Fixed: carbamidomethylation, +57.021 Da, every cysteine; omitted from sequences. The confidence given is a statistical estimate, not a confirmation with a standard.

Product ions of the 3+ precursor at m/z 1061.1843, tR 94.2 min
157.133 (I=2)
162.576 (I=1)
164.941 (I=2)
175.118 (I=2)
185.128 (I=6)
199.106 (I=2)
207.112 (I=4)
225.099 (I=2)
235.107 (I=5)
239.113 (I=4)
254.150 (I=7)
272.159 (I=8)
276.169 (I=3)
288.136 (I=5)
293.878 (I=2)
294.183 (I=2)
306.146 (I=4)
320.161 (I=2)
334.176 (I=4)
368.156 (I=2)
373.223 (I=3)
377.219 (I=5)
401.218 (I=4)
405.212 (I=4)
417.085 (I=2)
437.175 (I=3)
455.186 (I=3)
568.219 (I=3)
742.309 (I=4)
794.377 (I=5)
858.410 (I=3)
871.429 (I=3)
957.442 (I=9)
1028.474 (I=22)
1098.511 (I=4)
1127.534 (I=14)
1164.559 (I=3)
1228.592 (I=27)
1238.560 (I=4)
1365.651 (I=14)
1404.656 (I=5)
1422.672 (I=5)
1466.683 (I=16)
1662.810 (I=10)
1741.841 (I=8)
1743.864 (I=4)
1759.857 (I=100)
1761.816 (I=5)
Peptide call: LASFVYGVMSHTEPPVTHTVAYNFQETR
Confidence: almost certain
PTMs: none
Molecular formula: C144H213N37O43S
Monoisotopic mass: 3180.5339 Da
Bonds covered: 14 of 27
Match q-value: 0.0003
Order not fixed by the main ion series: L1-A2, F4-E13, P15-V16, N23-Q25
Fragment ions: a2 157.133; y1 175.118; b2 185.128; internal-SF-CO 207.112; internal-SH 225.099; internal-SF 235.107; internal-HT 239.113; b3-H2O 254.150; b3 272.159; y2 276.169; internal-GVM 288.136; internal-PPV 294.183; internal-ASF 306.146; internal-VYG 320.161; internal-SFV 334.176; internal-HTE 368.156; b4-H2O 401.218; y3 405.212; internal-SHTE 455.186; y6 794.377; b16^2 858.410; y15-H2O^2 871.429; y7 957.442; y8 1028.474; y19-H2O^2 1098.511; y9 1127.534; y20-NH3^2 1164.559; y10 1228.592; y11 1365.651; b13-H2O 1404.656; b13 1422.672; y12 1466.683; y14 1662.810; y15-H2O 1741.841; y15 1759.857

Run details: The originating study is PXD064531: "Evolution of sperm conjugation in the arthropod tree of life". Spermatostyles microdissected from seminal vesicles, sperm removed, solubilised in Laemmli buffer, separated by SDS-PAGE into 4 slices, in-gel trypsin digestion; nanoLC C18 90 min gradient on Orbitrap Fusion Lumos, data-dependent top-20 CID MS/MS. Sample conditions: organism: Cuerna striata; material: spermatostyles (pooled from several males); extract: SDS-PAGE gel slice, in-gel tryptic digest; fraction: gel slice 3. Peptides were produced with trypsin as the protease. Source instrument: Orbitrap Fusion Lumos.